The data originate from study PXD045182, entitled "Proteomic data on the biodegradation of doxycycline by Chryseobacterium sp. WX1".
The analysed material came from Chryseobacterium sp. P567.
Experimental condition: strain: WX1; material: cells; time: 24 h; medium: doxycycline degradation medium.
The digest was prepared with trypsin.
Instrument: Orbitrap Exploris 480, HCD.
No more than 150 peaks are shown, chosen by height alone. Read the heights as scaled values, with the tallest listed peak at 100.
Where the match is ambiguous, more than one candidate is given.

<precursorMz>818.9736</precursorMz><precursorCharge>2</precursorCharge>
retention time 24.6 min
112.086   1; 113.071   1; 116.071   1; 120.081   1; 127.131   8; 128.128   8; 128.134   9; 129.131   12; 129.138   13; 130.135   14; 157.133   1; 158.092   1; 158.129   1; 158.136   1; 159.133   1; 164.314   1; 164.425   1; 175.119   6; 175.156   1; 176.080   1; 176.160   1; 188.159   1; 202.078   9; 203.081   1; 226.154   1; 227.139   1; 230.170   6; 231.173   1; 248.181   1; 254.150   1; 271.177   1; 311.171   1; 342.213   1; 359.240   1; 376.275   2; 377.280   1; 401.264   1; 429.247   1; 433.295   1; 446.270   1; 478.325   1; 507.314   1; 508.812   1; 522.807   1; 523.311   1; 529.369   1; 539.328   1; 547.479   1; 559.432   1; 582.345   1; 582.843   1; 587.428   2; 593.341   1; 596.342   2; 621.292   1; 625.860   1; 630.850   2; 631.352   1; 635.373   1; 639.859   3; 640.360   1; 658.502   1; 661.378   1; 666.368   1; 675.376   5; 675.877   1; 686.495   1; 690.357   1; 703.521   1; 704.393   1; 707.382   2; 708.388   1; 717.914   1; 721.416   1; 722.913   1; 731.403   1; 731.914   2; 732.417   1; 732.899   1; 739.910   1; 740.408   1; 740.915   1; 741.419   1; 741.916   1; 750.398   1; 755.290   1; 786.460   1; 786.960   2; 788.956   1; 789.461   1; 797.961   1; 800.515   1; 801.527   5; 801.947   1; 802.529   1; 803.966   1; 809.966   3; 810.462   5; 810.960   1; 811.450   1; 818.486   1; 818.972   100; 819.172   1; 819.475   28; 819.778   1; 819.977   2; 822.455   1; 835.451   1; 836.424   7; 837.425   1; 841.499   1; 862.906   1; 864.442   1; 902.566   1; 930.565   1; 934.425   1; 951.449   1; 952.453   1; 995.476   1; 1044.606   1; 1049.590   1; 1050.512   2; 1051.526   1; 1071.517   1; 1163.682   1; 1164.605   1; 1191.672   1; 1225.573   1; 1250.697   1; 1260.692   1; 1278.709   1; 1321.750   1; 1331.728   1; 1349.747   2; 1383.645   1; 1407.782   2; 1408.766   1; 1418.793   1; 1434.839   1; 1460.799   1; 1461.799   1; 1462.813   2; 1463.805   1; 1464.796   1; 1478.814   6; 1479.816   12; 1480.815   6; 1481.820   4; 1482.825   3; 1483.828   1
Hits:
1. [+229.1629]-K[+229.1629]VDENFSAIR | 99%
PTMs: a TMT 6/10/11-plex tag on the N-terminus and a TMT 6/10/11-plex tag on K1 | Chemical formula: C67[13C]8H123N17[15N]2O21 | Matched intensity: 75% | Cleavages seen: 9 of 9 | Measured neutral mass: 1635.933 Da
Annotated peaks: 175.119 -> y_1, 359.240 -> y_3, 446.270 -> y_4, 593.341 -> y_5, 707.382 -> y_6, 836.424 -> y_7, 951.449 -> y_8, 1050.512 -> y_9, 587.428 -> b_1, 686.495 -> b_2, 801.527 -> b_3, 930.565 -> b_4, 1044.606 -> b_5, 522.807 -> b_5++, 1191.672 -> b_6, 596.342 -> b_6++, 1278.709 -> b_7, 639.859 -> b_7++, 1349.747 -> b_8, 675.376 -> b_8++, 731.914 -> b_9++, 158.092 -> y_1-NH3, 271.177 -> y_2-NH3, 342.213 -> y_3-NH3, 429.247 -> y_4-NH3, 690.357 -> y_6-NH3, 934.425 -> y_8-NH3, 1260.692 -> b_7-H2O, 630.850 -> b_7-H2O++, 1331.728 -> b_8-H2O, 666.368 -> b_8-H2O++, 722.913 -> b_9-H2O++, 559.432 -> a_1, 658.502 -> a_2, 902.566 -> a_4, 1163.682 -> a_6, 1321.750 -> a_8, 809.966 -> prec-H2O++, 810.462 -> prec-NH3++, 818.972 -> prec++, 112.086 -> immonium R-NH3, 120.081 -> immonium F, 230.170 -> whole tag, 127.131 -> reporter ion, 128.128 -> reporter ion, 128.134 -> reporter ion, 129.131 -> reporter ion, 129.138 -> reporter ion, 130.135 -> reporter ion, 231.173 -> whole tag isotope, 523.311 -> b_5++ isotope, 631.352 -> b_7-H2O++ isotope, 640.360 -> b_7++ isotope, 675.877 -> b_8++ isotope, 708.388 -> y_6 isotope, 732.417 -> b_9++ isotope, 802.529 -> b_3 isotope, 810.960 -> prec-NH3++ isotope, 819.475 -> prec++ isotope, 819.977 -> prec++ 2nd isotope, 837.425 -> y_7 isotope, 952.453 -> y_8 isotope